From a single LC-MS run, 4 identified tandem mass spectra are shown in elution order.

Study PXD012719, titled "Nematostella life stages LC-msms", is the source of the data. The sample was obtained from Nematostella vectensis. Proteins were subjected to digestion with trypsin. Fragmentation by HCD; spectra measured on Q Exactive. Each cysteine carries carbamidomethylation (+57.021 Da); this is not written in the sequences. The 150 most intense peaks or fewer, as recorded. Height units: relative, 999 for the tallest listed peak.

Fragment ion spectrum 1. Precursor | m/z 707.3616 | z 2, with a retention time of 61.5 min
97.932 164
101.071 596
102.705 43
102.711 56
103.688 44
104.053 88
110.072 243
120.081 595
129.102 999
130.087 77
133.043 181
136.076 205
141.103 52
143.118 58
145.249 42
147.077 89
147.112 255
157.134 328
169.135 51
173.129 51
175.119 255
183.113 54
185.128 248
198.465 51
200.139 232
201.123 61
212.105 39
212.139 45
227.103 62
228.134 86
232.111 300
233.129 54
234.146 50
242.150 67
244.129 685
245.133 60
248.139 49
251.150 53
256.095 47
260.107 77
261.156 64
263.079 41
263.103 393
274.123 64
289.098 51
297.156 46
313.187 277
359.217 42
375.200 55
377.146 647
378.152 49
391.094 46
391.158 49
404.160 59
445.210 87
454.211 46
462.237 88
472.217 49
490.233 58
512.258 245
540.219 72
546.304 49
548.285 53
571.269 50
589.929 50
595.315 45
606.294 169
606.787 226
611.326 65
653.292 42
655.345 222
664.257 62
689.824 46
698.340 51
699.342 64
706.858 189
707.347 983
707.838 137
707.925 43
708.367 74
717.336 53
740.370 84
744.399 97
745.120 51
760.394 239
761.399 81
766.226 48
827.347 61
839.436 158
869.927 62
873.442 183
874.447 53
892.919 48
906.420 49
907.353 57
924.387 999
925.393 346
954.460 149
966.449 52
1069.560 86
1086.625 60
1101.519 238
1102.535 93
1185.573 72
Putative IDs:
1. ALQFDVEVHNNK (0.99)
Mods: none
Theoretical neutral mass: 1412.7048 Da
Mass error: +2.7 ppm
Protein's organism: Nematostella vectensis
Annotated peaks: imm Q (101.071), imm H (110.072), imm F (120.081), y1-H2O (129.102), y1-NH3 (130.087), y1 (147.112), a2 (157.134), b2 (185.128), y2-NH3 (244.129), y2-NH3 13C (245.133), y2 (261.156), b3 (313.187), y3 (375.200), internal QFD (391.158), internal QFDV (490.233), y4 (512.258), y10-H2O^2+ (606.294), y10-NH3^2+ (606.787), y5 (611.326), y6 (740.370), y7 (839.436), y8 (954.460), y9 (1101.519)

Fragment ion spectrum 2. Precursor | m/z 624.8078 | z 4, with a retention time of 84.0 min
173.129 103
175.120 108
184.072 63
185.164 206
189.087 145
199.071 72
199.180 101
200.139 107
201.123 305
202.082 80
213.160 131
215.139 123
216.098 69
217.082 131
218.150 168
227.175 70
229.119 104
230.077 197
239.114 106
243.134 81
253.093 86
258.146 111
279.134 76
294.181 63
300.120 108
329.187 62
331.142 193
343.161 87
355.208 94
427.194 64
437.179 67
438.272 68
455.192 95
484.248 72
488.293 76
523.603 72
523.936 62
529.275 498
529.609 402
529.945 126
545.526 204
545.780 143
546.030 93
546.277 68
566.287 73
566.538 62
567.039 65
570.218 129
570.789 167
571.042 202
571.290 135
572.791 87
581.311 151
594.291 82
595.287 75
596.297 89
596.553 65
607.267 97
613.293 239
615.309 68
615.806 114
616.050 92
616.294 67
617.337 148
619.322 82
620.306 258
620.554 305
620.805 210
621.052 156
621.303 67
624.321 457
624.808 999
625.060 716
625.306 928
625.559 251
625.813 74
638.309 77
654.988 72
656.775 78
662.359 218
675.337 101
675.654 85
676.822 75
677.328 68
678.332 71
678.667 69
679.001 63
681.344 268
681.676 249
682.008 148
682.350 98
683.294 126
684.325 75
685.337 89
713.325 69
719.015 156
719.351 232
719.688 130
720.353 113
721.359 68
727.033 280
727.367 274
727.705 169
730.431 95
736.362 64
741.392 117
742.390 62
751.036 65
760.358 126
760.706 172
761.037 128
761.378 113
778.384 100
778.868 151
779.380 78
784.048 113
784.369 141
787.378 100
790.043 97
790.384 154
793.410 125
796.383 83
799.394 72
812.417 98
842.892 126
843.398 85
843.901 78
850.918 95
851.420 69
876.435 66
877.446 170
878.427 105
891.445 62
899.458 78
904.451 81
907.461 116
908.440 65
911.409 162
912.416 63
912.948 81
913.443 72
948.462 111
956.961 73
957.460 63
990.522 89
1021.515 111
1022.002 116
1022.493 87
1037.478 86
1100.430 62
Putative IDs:
1. DTTHDLLDGLRDFGQAKEEHAK (0.99)
Mods: none
Theoretical neutral mass: 2495.2041 Da
Mass error: -0.8 ppm
Protein's organism: Nematostella vectensis
Annotated peaks: a2 (189.087), b2-H2O (199.071), internal LL-CO (199.180), y2-H2O (200.139), y2-NH3 (201.123), b2 (217.082), y2 (218.150), internal LL (227.175), internal DL (229.119), internal TH (239.114), internal HD (253.093), internal KE (258.146), b3-H2O (300.120), y3 (355.208), a4 (427.194), b4-H2O (437.179), b4 (455.192), y4 (484.248), y14^3+ (529.275), y14^3+ 13C (529.609), y14^3+ 13C2 (529.945), y19^4+ (545.526), y19^4+ 13C (545.780), y19^4+ 13C2 (546.030), y19^4+ 13C3 (546.277), b5 (570.218), y20^4+ (570.789), y20^4+ 13C (571.042), y20^4+ 13C2 (571.290), y10^2+ (572.791), y5-H2O (595.287), y5 (613.293), b11^2+ (619.322), p-H2O^4+ (620.306), p-NH3^4+ (620.554), p-NH3^4+ 13C (620.805), p-NH3^4+ 13C2 (621.052), p-NH3^4+ 13C3 (621.303), p^4+ (624.808), p^4+ 13C (625.060), p^4+ 13C2 (625.306), p^4+ 13C3 (625.559), b12^2+ (676.822), b12^2+ 13C (677.328), y18^3+ (681.344), y18^3+ 13C (681.676), y18^3+ 13C2 (682.008), b6 (683.294), y19^3+ (727.033), y19^3+ 13C (727.367), y19^3+ 13C2 (727.705), y6 (741.392), y6 13C (742.390), b20^3+ (760.358), y20^3+ (760.706), y20^3+ 13C (761.037), y20^3+ 13C2 (761.378), b7-H2O (778.384), b14^2+ (778.868), b21^3+ (784.048), y14^2+ (793.410), b7 (796.383), y7 (812.417), b15^2+ (842.892), b15^2+ 13C (843.398), b15^2+ 13C2 (843.901), y15^2+ (850.918), y15^2+ 13C (851.420), b16^2+ (878.427), y16^2+ (907.461), b8 (911.409), b8 13C (912.416), y18^2+ (1021.515)

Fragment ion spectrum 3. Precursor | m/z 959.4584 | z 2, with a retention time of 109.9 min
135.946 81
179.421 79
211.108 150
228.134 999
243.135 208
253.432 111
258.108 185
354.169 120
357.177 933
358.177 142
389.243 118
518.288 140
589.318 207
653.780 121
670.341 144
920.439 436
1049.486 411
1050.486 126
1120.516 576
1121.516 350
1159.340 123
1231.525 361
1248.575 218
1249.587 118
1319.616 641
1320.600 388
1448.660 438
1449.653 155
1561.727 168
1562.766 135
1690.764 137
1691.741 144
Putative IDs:
1. VQELEAQAEAMEAELEK (0.99)
Mods: none
Theoretical neutral mass: 1916.9037 Da
Mass error: -0.8 ppm
Protein's organism: Nematostella vectensis
Annotated peaks: b2-NH3 (211.108), b2 (228.134), internal EL (243.135), internal QE (258.108), b3 (357.177), b3 13C (358.177), y3 (389.243), y4 (518.288), y5 (589.318), b6 (670.341), y8 (920.439), y9 (1049.486), y9 13C (1050.486), y10 (1120.516), y10 13C (1121.516), y11 (1248.575), y11 13C (1249.587), y12 (1319.616), y13 (1448.660), y13 13C (1449.653), y14 (1561.727), y15 (1690.764)

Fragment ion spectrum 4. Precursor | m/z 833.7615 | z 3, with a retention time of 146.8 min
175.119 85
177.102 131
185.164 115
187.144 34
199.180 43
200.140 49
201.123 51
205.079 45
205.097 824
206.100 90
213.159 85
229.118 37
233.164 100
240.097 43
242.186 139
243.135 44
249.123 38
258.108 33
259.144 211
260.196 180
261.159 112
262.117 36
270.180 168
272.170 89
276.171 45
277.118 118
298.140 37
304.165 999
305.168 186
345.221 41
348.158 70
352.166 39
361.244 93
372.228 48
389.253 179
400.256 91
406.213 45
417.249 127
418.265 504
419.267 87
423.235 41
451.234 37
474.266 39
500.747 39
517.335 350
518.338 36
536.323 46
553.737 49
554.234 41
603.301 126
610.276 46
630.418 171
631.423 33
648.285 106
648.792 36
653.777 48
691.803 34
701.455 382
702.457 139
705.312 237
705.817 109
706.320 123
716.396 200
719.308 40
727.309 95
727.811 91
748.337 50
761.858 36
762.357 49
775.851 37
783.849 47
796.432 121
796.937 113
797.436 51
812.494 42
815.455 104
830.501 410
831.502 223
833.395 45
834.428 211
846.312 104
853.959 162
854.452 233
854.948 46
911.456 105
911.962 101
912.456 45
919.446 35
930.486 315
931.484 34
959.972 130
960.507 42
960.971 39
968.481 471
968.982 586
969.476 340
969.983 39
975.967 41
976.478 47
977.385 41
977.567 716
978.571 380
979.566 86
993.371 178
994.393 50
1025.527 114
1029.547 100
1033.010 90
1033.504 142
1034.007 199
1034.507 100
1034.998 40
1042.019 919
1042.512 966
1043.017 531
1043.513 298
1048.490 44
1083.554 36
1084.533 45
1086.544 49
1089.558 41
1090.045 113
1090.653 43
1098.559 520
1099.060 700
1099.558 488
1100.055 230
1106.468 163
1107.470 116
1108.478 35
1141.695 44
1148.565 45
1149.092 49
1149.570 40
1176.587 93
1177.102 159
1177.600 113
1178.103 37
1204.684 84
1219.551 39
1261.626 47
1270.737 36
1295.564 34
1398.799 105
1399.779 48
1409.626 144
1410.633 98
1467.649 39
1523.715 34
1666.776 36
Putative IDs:
1. FGVLFNDDRCANIFEALVGTLK (0.99)
Mods: only the fixed ones
Theoretical neutral mass: 2498.2628 Da
Mass error: -0.0 ppm
Protein's organism: Nematostella vectensis
Annotated peaks: a2 (177.102), internal VL-CO (185.164), y4-NH3^2+ (201.123), b2 (205.097), b2 13C (206.100), internal VL (213.159), internal LF-CO (233.164), y2-H2O (242.186), internal FE-CO (249.123), y2 (260.196), internal LF (261.159), internal FN (262.117), internal GVL (270.180), a3 (276.171), internal FE (277.118), b3 (304.165), b3 13C (305.168), internal FEA (348.158), y3 (361.244), a4 (389.253), y4-H2O (400.256), b4 (417.249), y4 (418.265), y4 13C (419.267), y5 (517.335), y5 13C (518.338), y6 (630.418), y6 13C (631.423), y7 (701.455), y7 13C (702.457), b12^2+ (705.312), b12^2+ 13C (705.817), b12^2+ 13C2 (706.320), b13^2+ (761.858), b13^2+ 13C (762.357), y14^2+ (796.432), y14^2+ 13C (796.937), y14^2+ 13C2 (797.436), y8-H2O (812.494), y8 (830.501), y8 13C (831.502), y15^2+ (853.959), y16^2+ (911.456), y16^2+ 13C (911.962), y16^2+ 13C2 (912.456), y17-NH3^2+ (959.972), y17^2+ (968.481), y17^2+ 13C (968.982), y17^2+ 13C2 (969.476), y17^2+ 13C3 (969.983), y9 (977.567), y9 13C (978.571), y9 13C2 (979.566), y18-NH3^2+ (1033.504), y18-NH3^2+ 13C (1034.007), y18-NH3^2+ 13C2 (1034.507), y18^2+ (1042.019), y18^2+ 13C (1042.512), y18^2+ 13C2 (1043.017), y18^2+ 13C3 (1043.513), y19-H2O^2+ (1089.558), y19-NH3^2+ (1090.045), y10 (1090.653), y19^2+ (1098.559), y19^2+ 13C (1099.060), y19^2+ 13C2 (1099.558), y19^2+ 13C3 (1100.055), y11 (1204.684), b12 (1409.626), b12 13C (1410.633)